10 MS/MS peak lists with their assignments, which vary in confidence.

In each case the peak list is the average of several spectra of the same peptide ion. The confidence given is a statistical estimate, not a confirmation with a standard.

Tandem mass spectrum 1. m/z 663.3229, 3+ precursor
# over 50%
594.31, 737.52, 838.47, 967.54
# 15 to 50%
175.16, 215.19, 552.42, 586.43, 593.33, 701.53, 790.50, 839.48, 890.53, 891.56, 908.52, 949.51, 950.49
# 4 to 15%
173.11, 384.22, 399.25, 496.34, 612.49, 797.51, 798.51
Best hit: QVMHDPVTIETGQTFER - 0.90
Ions assigned: 838.47: y7; 967.54: y8; 737.52: y6; 594.31: b5-NH3; 175.16: y1; 552.42: y4; 890.53: b8-H2O; 593.33: b5-H2O; 839.48: y7 isotope; 908.52: b8; 790.50: b7-NH3; 496.34: b4

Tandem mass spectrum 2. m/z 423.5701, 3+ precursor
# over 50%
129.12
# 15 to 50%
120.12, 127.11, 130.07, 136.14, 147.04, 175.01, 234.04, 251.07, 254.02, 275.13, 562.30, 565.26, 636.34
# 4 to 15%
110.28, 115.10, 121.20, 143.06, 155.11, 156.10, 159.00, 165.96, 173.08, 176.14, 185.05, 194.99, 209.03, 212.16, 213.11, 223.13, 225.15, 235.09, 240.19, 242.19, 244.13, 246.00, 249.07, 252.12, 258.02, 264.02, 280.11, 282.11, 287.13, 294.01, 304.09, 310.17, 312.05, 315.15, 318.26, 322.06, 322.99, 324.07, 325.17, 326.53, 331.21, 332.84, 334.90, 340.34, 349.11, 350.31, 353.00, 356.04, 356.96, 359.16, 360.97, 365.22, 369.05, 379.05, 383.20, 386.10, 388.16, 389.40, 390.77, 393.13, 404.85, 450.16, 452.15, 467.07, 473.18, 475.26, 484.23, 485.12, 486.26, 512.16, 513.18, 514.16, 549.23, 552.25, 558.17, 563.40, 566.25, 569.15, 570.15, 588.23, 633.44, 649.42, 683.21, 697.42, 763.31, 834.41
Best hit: LHAAGDAASSLKK - 0.99
Ions assigned: 129.12: y1-H2O; 251.07: b2; 147.04: y1; 562.30: y5; 565.26: b6; 636.34: b7; 275.13: y2; 322.06: b3; 388.16: y3; 475.26: y4; 223.13: a2; 450.16: b5; 393.13: b4; 304.09: b3-H2O; 566.25: b6 isotope

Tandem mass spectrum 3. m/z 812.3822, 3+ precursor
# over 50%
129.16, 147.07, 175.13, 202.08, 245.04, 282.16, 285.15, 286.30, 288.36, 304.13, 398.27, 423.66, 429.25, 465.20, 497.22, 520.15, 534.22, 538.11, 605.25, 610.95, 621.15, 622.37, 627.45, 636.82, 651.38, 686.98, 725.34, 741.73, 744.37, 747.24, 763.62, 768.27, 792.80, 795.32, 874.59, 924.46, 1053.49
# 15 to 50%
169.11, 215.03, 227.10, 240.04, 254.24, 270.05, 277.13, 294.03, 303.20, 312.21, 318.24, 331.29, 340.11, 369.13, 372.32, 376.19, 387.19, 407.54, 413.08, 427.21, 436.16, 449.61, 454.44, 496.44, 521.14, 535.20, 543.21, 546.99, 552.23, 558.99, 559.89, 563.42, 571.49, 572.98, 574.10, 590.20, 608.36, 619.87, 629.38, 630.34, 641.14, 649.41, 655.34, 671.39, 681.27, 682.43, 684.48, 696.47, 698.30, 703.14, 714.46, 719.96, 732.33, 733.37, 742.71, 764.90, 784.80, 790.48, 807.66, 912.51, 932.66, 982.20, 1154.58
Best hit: NSTLPVSNNGSPITEGVSFDDER - 0.99
Ions assigned: 924.46: y8; 304.13: y2; 534.22: y4; 768.27: y6; 202.08: b2; 1053.49: y9; 175.13: y1; 303.20: b3; 1154.58: y10; 784.80: b16++; 681.27: y5; 912.51: y17++

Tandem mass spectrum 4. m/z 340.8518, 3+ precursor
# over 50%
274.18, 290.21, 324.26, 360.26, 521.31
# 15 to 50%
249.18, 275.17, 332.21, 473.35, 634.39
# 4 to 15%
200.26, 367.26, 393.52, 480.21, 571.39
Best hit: PHPGC(cam)LLAR - 0.90
Ions assigned: 332.21: b3; 393.52: y7++

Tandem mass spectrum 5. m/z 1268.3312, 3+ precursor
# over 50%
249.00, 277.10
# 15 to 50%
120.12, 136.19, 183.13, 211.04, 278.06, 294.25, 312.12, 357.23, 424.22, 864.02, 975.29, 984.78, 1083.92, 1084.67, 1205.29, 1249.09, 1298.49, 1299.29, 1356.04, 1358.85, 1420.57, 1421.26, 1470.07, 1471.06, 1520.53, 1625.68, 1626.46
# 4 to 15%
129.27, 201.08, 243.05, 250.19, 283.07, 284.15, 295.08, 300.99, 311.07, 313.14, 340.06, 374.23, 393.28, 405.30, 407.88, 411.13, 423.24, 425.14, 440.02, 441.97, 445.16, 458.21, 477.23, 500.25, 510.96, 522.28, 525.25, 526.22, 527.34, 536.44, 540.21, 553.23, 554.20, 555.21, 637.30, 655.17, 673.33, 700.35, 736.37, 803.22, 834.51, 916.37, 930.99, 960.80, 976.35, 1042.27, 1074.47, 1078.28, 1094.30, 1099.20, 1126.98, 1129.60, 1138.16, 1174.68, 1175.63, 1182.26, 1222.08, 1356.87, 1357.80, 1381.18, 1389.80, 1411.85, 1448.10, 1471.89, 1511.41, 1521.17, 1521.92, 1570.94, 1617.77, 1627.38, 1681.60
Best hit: LYFEPLTVEDVSNVLDLERPDGIIVQ(deam)FGGQTPLK - 0.60; LYFEPLTVEDVSN(deam)VLDLERPDGIIVQFGGQTPLK - 0.35
Ions assigned for the leading candidate: 277.10: b2; 249.00: a2; 1420.57: y26++; 357.23: y3; 424.22: b3; 1084.67: y30+++; 1625.68: y30++; 984.78: y18++; 136.19: imm(Y); 1470.07: y27++ or b26-H2O++; 1249.09: y23++; 120.12: imm(F); 864.02: y16++; 1358.85: y13; 458.21: y4; 1099.20: y20++; 700.35: y7; 1074.47: b9-H2O; 243.05: y2-NH3; 525.25: a4; 553.23: b4; 425.14: b3 isotope; 1521.17: y28++; 1681.60: y31-H2O++; 1570.94: y15

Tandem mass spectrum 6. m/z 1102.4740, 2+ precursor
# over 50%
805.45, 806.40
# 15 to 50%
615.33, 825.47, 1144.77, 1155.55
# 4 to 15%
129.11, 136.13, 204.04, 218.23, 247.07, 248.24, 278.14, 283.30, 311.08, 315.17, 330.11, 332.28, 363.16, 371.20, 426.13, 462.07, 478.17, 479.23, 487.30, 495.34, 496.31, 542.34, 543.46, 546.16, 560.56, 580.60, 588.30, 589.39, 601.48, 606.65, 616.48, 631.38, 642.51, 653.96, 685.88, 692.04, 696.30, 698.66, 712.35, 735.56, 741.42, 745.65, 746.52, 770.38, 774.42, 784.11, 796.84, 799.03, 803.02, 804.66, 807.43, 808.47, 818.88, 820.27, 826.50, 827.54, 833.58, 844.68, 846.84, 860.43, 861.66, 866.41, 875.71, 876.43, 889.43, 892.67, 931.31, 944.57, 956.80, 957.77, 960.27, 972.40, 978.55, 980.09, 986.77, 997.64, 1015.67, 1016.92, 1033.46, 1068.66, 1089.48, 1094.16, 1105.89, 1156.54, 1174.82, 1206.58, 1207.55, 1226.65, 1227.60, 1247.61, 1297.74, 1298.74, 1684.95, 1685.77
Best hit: MDTATGSNEAASNEPIHDDTK - 0.99
Ions assigned: 805.45: y15-H2O++; 825.47: y7; 615.33: y5; 1155.55: y10; 826.50: y7 isotope; 1297.74: y12; 1226.65: y11; 129.11: y1-H2O; 248.24: y2; 330.11: b3-H2O; 478.17: y4; 1068.66: y9; 1156.54: y10 isotope; 978.55: b10; 363.16: y3; 1298.74: y12 isotope; 889.43: b9-H2O; 616.48: y5 isotope; 1685.77: y16 isotope; 1684.95: y16; 247.07: b2

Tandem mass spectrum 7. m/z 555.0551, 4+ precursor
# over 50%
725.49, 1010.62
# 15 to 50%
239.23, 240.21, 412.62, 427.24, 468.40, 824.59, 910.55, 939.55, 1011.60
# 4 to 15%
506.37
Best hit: LANIQKPEAELADVTVGHVGR - 0.90
Ions assigned: 725.49: y7; 1010.62: y10; 939.55: y9; 824.59: y8; 468.40: y4; 1011.60: y10 isotope

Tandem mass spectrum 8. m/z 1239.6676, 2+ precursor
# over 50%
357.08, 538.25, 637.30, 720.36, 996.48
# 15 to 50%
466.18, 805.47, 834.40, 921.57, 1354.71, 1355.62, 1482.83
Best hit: LILHENIYQTFLDQLVEVYK - 0.90
Ions assigned: 720.36: b6; 538.25: y4; 637.30: y5; 996.48: b8; 921.57: b15++; 1354.71: y11; 805.47: a7; 1482.83: y12

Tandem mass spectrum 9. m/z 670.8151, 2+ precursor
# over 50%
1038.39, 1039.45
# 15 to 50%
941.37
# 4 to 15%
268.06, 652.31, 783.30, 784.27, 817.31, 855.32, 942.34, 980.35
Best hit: NSTPSANPAYYR - 0.90
Ions assigned: 1038.39: y9; 1039.45: y9 isotope; 941.37: y8; 783.30: y6; 942.34: y8 isotope; 784.27: y6 isotope; 652.31: y5-NH3

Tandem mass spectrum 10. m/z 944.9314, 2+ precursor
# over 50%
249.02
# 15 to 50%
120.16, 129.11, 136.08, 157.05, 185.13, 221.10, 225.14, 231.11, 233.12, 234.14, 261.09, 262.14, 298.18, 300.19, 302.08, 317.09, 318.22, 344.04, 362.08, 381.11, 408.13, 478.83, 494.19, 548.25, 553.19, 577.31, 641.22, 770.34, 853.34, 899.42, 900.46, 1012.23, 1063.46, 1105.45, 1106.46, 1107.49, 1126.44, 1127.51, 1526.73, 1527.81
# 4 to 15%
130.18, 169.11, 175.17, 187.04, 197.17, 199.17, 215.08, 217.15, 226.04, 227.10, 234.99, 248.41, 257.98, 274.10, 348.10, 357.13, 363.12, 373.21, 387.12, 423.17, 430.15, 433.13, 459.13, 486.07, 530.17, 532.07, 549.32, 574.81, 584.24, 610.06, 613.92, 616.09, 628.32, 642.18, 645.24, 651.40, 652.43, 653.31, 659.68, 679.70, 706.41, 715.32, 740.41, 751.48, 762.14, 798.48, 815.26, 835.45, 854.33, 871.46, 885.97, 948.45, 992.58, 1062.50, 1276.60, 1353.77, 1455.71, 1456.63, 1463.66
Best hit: M(ox)TLADDVN(deam)LEEFIM(ox)SK - 0.99
Ions assigned: 249.02: b2; 362.08: b3; 120.16: imm(F); 770.34: y6; 381.11: y3; 221.10: a2; 344.04: b3-H2O; 494.19: y4; 899.42: y7; 641.22: y5; 231.11: b2-H2O; 1127.51: y9; 548.25: b5; 762.14: b7; 433.13: b4; 1456.63: y12; 530.17: b5-H2O; 613.92: y10++; 645.24: b6-H2O; 871.46: y15++

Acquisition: Species sampled: Zea mays. Frag. method: HCD. The fragment scans are low resolution (about ±0.5 m/z).